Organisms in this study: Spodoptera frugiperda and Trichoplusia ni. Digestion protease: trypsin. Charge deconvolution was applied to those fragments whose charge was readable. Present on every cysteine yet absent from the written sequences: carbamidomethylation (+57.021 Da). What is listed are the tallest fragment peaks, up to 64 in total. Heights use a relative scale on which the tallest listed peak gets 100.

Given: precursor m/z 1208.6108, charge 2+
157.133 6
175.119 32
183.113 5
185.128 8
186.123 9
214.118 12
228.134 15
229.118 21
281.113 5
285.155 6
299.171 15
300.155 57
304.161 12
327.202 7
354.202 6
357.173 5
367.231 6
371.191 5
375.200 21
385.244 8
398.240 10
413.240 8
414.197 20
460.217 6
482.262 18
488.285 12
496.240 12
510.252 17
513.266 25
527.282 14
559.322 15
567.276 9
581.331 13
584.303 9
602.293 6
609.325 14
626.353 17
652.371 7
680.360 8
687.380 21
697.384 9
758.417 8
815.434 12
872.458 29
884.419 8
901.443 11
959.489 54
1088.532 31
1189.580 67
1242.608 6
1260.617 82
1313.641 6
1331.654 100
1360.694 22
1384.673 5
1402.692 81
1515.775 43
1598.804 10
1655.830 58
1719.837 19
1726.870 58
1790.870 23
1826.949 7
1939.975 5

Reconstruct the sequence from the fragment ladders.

At charge 2+, a precursor m/z of 1208.6108 gives a neutral mass of 2415.207 Da.

y series | from C-terminus | start H2O + H+ (19.018):
y1 175.119: +156.101 = R
y2 304.161: +129.042 = E
y3 375.200: +71.039 = A
y4 488.285: +113.085 = L/I
y5 559.322: +71.037 = A
y? 687.380: +128.058 = tentatively Q, or A + G, order unknown
y? 758.417: +71.037 = A
y? 815.434: +57.017 = G
y? 872.458: +57.024 = G
y? 959.489: +87.031 = S
y? 1088.532: +129.043 = E
y? 1189.580: +101.048 = T
y? 1260.617: +71.037 = A
y? 1331.654: +71.037 = A
y? 1402.692: +71.038 = A
y? 1515.775: +113.083 = L/I
y? 1719.837: +204.062 = tentatively G + M(+15.99), order unknown
y? 1790.870: +71.033 = A
Step from the final y ion to the whole peptide (MH+): 625.34 = residues left unassigned

b fragments, read from the N-terminus, starting with one proton (1.007):
b2 229.118: +228.111 = tentatively D + L/I, or E + V, or M + P, order unknown
b3 300.155: +71.037 = A
b4 413.240: +113.085 = L/I
b5 527.282: +114.042 = N
b6 626.353: +99.071 = V
b7 697.384: +71.031 = A
b9 901.443: +204.059 = tentatively G + M(+15.99), order unknown

Reading, N- to C-terminus: [gap 228.111]ALNVA[gap 204.059]LAAATESGGA[gap 128.058]ALAER (unresolved stretches are given as masses). Mass does not tell L from I, so L stands for either.

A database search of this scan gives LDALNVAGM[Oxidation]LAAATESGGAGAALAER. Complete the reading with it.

228.111 Da is LD, whose residues add up to 228.111.
204.059 Da is GM[Oxidation], whose residues add up to 204.057.
128.058 Da is GA, whose residues add up to 128.059.
The peptide's calculated mass is 2415.206 Da.

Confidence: 99%
Peak labels:
157.133,internal-AL-CO
175.119,y1
185.128,internal-AL
186.123,internal-NV-CO
214.118,internal-NV
228.134,internal-LN
229.118,b2
285.155,internal-NVA
299.171,internal-ALN
300.155,b3
304.161,y2
327.202,internal-LNV
375.200,y3
385.244,a4
398.240,internal-ALNV
413.240,b4
414.197,internal-DALN
488.285,y4
510.252,b5-NH3
527.282,b5
559.322,y5
609.325,b6-NH3
626.353,b6
680.360,b7-NH3
687.380,y7
697.384,b7
758.417,y8
815.434,y9
872.458,y10
884.419,b9-NH3
901.443,b9
959.489,y11
1088.532,y12
1189.580,y13
1242.608,y14-H2O
1260.617,y14
1313.641,y15-H2O
1331.654,y15
1384.673,y16-H2O
1402.692,y16
1515.775,y17
1598.804,y18-CH4SO
1655.830,y19-CH4SO
1719.837,y19
1726.870,y20-CH4SO
1790.870,y20
1939.975,y22-CH4SO